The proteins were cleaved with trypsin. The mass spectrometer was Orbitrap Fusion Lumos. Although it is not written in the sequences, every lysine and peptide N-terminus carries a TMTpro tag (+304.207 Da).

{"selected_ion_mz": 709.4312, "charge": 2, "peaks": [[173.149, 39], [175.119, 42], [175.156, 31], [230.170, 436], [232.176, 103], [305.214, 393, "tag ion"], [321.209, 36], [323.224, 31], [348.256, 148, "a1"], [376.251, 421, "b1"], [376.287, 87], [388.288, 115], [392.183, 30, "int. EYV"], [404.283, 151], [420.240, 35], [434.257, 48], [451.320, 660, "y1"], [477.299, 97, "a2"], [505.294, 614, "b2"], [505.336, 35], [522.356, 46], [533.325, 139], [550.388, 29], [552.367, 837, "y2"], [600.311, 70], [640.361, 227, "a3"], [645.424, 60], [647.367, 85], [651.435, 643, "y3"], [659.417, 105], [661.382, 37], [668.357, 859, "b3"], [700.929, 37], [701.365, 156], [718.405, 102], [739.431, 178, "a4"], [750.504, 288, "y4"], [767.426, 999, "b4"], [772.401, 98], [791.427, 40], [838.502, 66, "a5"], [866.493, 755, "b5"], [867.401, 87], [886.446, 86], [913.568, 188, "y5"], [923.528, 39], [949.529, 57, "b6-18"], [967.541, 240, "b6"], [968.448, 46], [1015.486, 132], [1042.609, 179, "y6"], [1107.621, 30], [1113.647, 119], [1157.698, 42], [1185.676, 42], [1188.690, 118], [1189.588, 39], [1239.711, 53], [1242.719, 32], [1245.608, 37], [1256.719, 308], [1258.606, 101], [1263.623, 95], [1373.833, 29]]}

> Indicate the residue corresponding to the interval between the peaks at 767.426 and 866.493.
gap=99.067; residue=valine (V); residue mass=99.068

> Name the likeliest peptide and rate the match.
AEYVVTK [firm, 99%]

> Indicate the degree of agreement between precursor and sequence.
Calculated m/z 709.4310 implies an error of +0.3 ppm.

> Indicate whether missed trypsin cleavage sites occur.
None were missed.